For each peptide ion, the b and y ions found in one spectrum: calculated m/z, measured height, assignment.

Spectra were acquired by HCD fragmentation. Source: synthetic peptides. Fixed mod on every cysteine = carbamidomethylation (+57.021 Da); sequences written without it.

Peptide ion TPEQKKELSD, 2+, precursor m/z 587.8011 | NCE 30
{199.108, 15} = b2
{221.077, 20} = y2
{328.150, 7} = b3
{334.161, 5} = y3
{456.209, 5} = b4
{477.766, 34} = b8++
{488.751, 22} = y8++
{521.282, 32} = b9++
{537.277, 100} = y9++
{584.304, 5} = b5
{591.298, 10} = y5
{712.399, 5} = b6
{719.393, 12} = y6
{841.441, 7} = b7
{847.452, 15} = y7
{954.525, 10} = b8
{976.495, 17} = y8

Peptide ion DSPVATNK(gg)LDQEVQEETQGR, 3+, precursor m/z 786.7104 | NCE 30
{175.119, 9} = y1
{203.066, 10} = b2
{232.140, 17} = y2
{300.119, 10} = b3
{360.199, 14} = y3
{399.187, 17} = b4
{424.199, 6} = y7++
{461.247, 28} = y4
{470.225, 8} = b5
{473.733, 4} = y8++
{590.289, 35} = y5
{706.836, 3} = b12++
{719.332, 66} = y6
{837.408, 12} = y13++
{847.390, 100} = y7
{894.430, 8} = y14++
{944.953, 11} = y15++
{946.459, 44} = y8
{980.472, 24} = y16++
{1030.006, 5} = y17++
{1075.501, 22} = y9
{1078.533, 13} = y18++
{1203.560, 10} = y10
{1318.587, 18} = y11
{1431.671, 9} = y12

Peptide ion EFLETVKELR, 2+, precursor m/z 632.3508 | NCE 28
{175.119, 11} = y1
{277.118, 89} = b2
{288.203, 67} = y2
{373.232, 11} = y6++
{390.202, 22} = b3
{417.246, 22} = y3
{437.753, 33} = y7++
{494.295, 100} = y8++
{545.341, 56} = y4
{567.830, 44} = y9++
{644.409, 44} = y5
{745.457, 100} = y6
{874.499, 100} = y7
{976.499, 22} = b8
{987.583, 67} = y8

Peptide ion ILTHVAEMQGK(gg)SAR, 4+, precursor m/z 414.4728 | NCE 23
{175.119, 3} = y1
{227.175, 8} = b2
{246.156, 4} = y2
{282.679, 1} = b5++
{288.167, 5} = y4++
{316.677, 9} = y5++
{333.188, 21} = y3
{380.707, 3} = y6++
{382.719, 2} = b7++
{397.536, 1} = y10+++
{443.223, 12} = y11+++
{446.227, 6} = y7++
{448.239, 1} = b8++
{465.282, 4} = b4
{470.578, 2} = b12+++
{476.905, 68} = y12+++
{510.748, 3} = y8++
{512.268, 1} = b9++
{514.600, 100} = y13+++
{540.779, 1} = b10++
{546.267, 10} = y9++
{564.350, 2} = b5
{575.326, 6} = y4
{595.801, 8} = y10++
{632.347, 25} = y5
{635.388, 1} = b6
{664.330, 6} = y11++
{714.854, 2} = y12++
{760.406, 5} = y6
{764.430, 5} = b7
{891.447, 1} = y7
{895.471, 1} = b8

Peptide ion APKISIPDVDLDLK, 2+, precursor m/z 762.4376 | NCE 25
{147.113, 5} = y1
{169.097, 9} = b2
{260.197, 23} = y2
{297.192, 27} = b3
{410.276, 45} = b4
{488.308, 9} = y4
{497.308, 14} = b5
{610.392, 55} = b6
{678.393, 50} = y12++
{702.403, 9} = y6
{726.919, 23} = y13++
{914.483, 100} = y8
{1027.567, 14} = y9
{1114.599, 55} = y10
{1227.683, 27} = y11
{1264.678, 14} = b12
{1355.778, 9} = y12

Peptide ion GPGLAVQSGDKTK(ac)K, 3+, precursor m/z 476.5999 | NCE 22
{147.113, 4} = y1
{155.081, 14} = b2
{212.103, 9} = b3
{325.187, 13} = b4
{396.224, 6} = b5
{403.224, 1} = y7++
{467.254, 11} = y8++
{516.788, 26} = y9++
{552.306, 100} = y10++
{556.291, 2} = b12++
{608.848, 15} = y11++
{637.359, 100} = y12++
{718.409, 2} = y6
{805.441, 5} = y7

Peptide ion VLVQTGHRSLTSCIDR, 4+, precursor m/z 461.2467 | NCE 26
{175.119, 16} = y1
{213.160, 31} = b2
{282.134, 5} = y4++
{290.146, 13} = y2
{325.650, 2} = y5++
{398.231, 1} = b11+++
{403.230, 20} = y3
{468.233, 2} = y12+++
{510.920, 16} = y13+++
{543.942, 86} = y14+++
{546.320, 1} = b10++
{554.282, 5} = y9++
{563.261, 14} = y4
{581.637, 59} = y15+++
{622.812, 11} = y10++
{640.359, 2} = b12++
{650.293, 14} = y5
{651.323, 26} = y11++
{701.846, 100} = y12++
{720.375, 2} = b13++
{751.340, 4} = y6
{765.876, 60} = y13++
{815.410, 7} = y14++
{951.456, 2} = y8

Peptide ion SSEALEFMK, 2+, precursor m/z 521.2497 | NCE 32
{147.113, 40} = y1
{175.071, 71} = b2
{278.153, 39} = y2
{304.114, 18} = b3
{334.178, 5} = y5++
{375.151, 13} = b4
{425.222, 66} = y3
{488.235, 3} = b5
{554.264, 51} = y4
{617.278, 1} = b6
{667.348, 57} = y5
{738.385, 100} = y6
{867.428, 66} = y7
{954.460, 12} = y8

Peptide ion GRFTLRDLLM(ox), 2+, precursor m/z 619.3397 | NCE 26
{166.053, 55} = y1
{214.130, 12} = b2
{279.137, 14} = y2
{361.198, 4} = b3
{366.219, 4} = b6++
{392.221, 8} = y3
{423.733, 100} = b7++
{480.275, 6} = b8++
{536.817, 60} = b9++
{663.349, 4} = y5
{731.431, 3} = b6
{776.433, 3} = y6
{846.458, 7} = b7
{877.481, 6} = y7
{1024.550, 15} = y8

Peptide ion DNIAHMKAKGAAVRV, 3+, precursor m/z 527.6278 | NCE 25
{118.086, 5} = y1
{230.077, 46} = b2
{343.161, 16} = b3
{350.727, 7} = y7++
{386.245, 9} = y8++
{405.700, 2} = b7++
{414.198, 5} = b4
{441.219, 2} = b8++
{444.293, 5} = y4
{450.293, 5} = y9++
{505.266, 41} = b9++
{515.330, 4} = y5
{515.813, 21} = y10++
{533.777, 5} = b10++
{551.257, 5} = b5
{569.295, 4} = b11++
{572.352, 48} = y6
{584.343, 46} = y11++
{619.861, 100} = y12++
{676.403, 29} = y13++
{682.298, 4} = b6
{771.484, 4} = y8
{810.393, 4} = b7
{881.430, 4} = b8
{899.578, 2} = y9

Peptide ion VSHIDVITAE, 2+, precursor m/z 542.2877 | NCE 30
{148.060, 100} = y1
{187.108, 5} = b2
{219.098, 75} = y2
{320.145, 21} = y3
{324.167, 15} = b3
{433.243, 11} = b8++
{437.251, 20} = b4
{552.278, 48} = b5
{651.346, 94} = b6
{764.430, 49} = b7
{865.478, 22} = b8
{936.515, 9} = b9

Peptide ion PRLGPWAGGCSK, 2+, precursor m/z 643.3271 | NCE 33
{147.113, 62} = y1
{234.145, 100} = y2
{254.161, 61} = b2
{354.203, 7} = b6++
{367.245, 11} = b3
{389.722, 13} = b7++
{394.175, 37} = y3
{418.232, 9} = b8++
{424.267, 23} = b4
{446.743, 10} = b9++
{451.197, 33} = y4
{508.218, 87} = y5
{521.319, 7} = b5
{526.758, 13} = b10++
{570.274, 12} = b11++
{579.255, 69} = y6
{594.801, 15} = y11++
{707.399, 50} = b6
{765.335, 8} = y7
{778.436, 73} = b7
{835.457, 42} = b8
{862.388, 25} = y8
{892.479, 68} = b9
{919.409, 28} = y9
{1032.493, 44} = y10
{1052.509, 25} = b10
{1139.542, 25} = b11